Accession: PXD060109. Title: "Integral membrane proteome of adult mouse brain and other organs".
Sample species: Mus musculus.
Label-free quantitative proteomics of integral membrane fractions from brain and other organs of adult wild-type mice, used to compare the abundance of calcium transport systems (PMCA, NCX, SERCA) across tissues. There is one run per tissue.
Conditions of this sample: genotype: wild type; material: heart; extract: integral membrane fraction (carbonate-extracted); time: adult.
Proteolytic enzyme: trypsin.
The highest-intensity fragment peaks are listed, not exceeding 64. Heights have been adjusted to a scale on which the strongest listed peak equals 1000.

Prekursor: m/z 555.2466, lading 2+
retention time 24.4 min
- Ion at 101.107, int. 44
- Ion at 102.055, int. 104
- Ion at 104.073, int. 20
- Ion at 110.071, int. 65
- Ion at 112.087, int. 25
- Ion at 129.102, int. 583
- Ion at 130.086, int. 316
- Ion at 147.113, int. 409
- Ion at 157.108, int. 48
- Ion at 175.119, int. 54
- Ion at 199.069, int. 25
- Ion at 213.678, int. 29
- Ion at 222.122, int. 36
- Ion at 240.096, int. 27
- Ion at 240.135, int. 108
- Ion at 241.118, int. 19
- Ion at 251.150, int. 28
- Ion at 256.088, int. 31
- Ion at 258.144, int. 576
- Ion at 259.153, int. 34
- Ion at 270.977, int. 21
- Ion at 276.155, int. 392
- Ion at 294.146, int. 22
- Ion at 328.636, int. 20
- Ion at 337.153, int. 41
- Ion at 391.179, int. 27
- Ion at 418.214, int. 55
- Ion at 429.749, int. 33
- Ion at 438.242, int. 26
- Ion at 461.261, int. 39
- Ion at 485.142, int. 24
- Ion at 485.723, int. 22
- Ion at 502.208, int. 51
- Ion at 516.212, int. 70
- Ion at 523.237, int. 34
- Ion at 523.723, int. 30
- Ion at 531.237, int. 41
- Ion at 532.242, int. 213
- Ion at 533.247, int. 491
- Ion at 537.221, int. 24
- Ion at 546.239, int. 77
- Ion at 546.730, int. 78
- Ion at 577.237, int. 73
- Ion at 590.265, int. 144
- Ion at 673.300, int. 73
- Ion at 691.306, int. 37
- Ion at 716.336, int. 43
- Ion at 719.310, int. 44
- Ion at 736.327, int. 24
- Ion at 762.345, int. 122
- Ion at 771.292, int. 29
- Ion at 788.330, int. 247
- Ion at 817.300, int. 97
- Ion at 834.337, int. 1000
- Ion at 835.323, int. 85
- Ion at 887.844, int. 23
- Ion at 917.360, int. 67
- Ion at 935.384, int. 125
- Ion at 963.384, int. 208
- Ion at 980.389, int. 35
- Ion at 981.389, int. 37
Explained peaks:
147.113,y1 +K
276.155,y2 +E
391.179,y3 +D
577.237,y5 +GT(+27.99)
418.214,b3 +RFN
533.247,b4 +D
590.265,b5 +G
719.310,b6 +T(+27.99)
834.337,b7 +D
963.384,b8 +E
129.102,y1-H2O
130.086,y1-NH3
258.144,y2-H2O
502.208,y4-H2O
935.384,y8-H2O
516.212,b4-NH3
817.300,b7-NH3
546.239,parent-H2O++
546.730,parent-NH3++
101.107,immonium K
102.055,immonium E
112.087,immonium R-NH3
Peptide candidates:
1. RFNDGT(+27.99)DEK, probability 0.90
Modifications: formylation on T6
Chemical formula: C45H68N14O19
Calculated mass: 1108.4785 Da
Precursor error: +0.1 ppm
Explained intensity: 72%
Organism: Mus musculus
Precursor neutral mass: 1108.479 Da
Order not fixed by the main ion series: R1-N3